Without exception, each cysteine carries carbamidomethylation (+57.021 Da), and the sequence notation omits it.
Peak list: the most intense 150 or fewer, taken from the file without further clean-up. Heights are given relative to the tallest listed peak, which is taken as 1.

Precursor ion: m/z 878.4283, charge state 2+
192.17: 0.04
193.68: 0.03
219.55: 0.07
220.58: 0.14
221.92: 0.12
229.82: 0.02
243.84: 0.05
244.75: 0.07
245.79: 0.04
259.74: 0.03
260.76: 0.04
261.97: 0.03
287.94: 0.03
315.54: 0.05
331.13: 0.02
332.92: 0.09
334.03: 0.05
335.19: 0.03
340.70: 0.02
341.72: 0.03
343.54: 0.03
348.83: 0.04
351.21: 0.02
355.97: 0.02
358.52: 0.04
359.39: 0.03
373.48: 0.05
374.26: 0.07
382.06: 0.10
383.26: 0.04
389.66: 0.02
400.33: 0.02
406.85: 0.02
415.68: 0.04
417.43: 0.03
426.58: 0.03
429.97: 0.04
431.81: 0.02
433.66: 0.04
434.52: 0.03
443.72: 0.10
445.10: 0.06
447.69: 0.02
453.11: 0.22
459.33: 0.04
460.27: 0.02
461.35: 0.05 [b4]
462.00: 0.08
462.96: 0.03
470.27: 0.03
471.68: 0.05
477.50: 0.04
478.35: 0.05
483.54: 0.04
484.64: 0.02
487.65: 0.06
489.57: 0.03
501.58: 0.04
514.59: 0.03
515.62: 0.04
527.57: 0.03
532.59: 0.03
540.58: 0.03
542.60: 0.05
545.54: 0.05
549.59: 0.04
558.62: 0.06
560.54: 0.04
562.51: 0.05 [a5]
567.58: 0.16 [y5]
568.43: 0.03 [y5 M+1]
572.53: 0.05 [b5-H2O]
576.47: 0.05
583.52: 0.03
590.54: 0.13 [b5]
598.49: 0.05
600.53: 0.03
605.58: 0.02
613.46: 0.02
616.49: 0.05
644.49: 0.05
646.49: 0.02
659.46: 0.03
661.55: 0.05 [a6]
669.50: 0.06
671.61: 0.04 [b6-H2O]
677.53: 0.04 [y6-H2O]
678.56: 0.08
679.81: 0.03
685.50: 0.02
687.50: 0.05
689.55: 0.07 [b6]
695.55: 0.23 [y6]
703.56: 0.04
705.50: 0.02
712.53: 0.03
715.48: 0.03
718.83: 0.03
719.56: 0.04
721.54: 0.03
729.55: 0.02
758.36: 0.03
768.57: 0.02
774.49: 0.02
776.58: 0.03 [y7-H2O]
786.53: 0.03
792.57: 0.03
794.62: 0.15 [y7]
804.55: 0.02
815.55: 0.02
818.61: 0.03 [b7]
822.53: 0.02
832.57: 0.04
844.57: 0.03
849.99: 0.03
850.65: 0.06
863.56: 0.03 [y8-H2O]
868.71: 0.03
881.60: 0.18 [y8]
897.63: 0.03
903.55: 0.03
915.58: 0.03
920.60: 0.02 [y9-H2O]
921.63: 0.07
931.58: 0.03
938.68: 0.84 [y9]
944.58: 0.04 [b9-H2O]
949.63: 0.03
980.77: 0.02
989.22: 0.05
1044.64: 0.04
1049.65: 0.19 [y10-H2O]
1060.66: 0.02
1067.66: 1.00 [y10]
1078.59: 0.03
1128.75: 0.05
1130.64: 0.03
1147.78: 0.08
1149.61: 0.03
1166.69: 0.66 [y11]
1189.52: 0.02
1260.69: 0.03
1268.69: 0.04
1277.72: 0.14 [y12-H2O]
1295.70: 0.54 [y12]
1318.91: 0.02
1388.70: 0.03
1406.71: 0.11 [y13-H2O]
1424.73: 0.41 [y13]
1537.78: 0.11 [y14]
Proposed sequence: FALEEVEGSVQDAYAK - confident, 99%
Formula: C78H118N18O28
Calculated monoisotopic mass: 1754.8363 Da
Bonds covered: 10 of 15
Neutral mass: 1754.842 Da
Stretches of unproven order: F1-A2, D12-K16

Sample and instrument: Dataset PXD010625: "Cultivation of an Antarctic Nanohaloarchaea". Sample details: run type: fraction series; organism: Candidatus Nanohaloarchaeum antarcticus with Halorubrum lacusprofundi (enrichment co-culture); material: cells (whole cell protein extract); extract: SDS-PAGE gel slice, in-gel trypsin digest; fraction: gel slice below 52 kDa. The proteins underwent trypsin digestion. Mass spectrometer: Orbitrap Fusion Lumos. Expect fragment mass errors of up to 0.5 m/z.